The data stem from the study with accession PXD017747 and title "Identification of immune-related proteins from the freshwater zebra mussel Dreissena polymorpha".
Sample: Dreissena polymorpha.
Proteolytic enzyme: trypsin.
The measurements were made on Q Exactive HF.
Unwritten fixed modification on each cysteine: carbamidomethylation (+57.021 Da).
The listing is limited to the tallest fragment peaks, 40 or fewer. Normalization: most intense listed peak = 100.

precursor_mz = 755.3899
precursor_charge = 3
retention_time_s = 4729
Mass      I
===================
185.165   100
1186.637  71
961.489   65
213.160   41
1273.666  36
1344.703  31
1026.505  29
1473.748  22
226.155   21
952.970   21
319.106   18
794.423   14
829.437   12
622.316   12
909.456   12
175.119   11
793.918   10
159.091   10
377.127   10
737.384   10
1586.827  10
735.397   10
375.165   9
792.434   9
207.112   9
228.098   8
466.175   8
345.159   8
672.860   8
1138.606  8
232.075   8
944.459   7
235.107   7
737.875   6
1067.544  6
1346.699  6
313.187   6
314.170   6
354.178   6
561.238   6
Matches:
  LVFSCALEASPKPEINWFR, confident, 99%
Formula: C105H158N26O28S; Calculated monoisotopic mass: 2263.1460 Da; Explained intensity: 89%; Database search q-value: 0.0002; Source protein: Ig-like domain-containing protein (DPMN_000996, A0A9D4RSI9); Protein positions: 26-44; Protein's organism: Dreissena polymorpha; Observed mass: 2263.148 Da
Marked peaks: 159.091: immonium W; 175.119: y1; 185.165: a2; 207.112: internal-FS-CO; 213.160: b2; 226.155: internal-PK; 232.075: internal-CA; 235.107: internal-FS; 313.187: internal-SPK; 314.170: internal-ALE; 319.106: internal-SCA; 345.159: internal-CAL; 466.175: internal-FSCA; 622.316: y4; 672.860: y11++; 735.397: y5; 737.384: y12++; 793.918: y13++; 794.423: y13++ 13C; 829.437: y14++; 909.456: y15++; 944.459: y7-NH3; 952.970: y16++; 961.489: y7; 1026.505: y17++; 1186.637: y9; 1273.666: y10; 1344.703: y11; 1473.748: y12; 1586.827: y13